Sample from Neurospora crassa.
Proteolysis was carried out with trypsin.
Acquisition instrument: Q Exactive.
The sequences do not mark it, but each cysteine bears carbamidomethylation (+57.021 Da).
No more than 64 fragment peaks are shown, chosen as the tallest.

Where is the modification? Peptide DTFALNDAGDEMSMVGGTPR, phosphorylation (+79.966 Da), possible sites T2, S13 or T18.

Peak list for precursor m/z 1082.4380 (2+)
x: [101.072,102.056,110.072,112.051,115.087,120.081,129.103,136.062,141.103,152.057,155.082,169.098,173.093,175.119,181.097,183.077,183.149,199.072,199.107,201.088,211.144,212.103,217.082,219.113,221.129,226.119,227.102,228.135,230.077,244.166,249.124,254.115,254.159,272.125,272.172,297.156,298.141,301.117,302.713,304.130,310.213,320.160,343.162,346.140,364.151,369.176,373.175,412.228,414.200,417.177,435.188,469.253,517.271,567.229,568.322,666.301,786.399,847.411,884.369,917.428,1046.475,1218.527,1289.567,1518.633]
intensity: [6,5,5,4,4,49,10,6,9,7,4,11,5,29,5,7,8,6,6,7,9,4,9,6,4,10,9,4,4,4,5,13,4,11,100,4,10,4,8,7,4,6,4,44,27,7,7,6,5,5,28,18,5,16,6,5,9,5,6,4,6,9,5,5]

A modification at T18 accounts for y5 at 567.229 and y6 at 666.301, whereas one at S13 does not. Localization to T18 is in line with b3 at 364.151, b4 at 435.188 and y5 at 567.229; localization to T2 is not. Modification site T18, peptide DTFALNDAGDEMSMVGGT(ph)PR.

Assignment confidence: firm, 99%
Assigned peaks:
* 175.12 = y1
* 272.17 = y2
* 567.23 = y5
* 666.30 = y6
* 884.37 = y8
* 217.08 = b2
* 364.15 = b3
* 435.19 = b4
* 254.16 = y2-18
* 412.23 = y4-98
* 469.25 = y5-98
* 568.32 = y6-98
* 786.40 = y8-98
* 917.43 = y9-98
* 1046.48 = y10-98
* 1218.53 = y12-98
* 1289.57 = y13-98
* 1518.63 = y15-98
* 199.07 = b2-18
* 346.14 = b3-18
* 417.18 = b4-18
* 219.11 = FA internal
* 221.13 = TF-28 internal
* 228.14 = LN internal
* 230.08 = ND internal
* 249.12 = TF internal
* 301.12 = NDA internal
* 320.16 = TFA internal
* 343.16 = LND internal
* 414.20 = ALND internal
* 102.06 = E immonium
* 120.08 = F immonium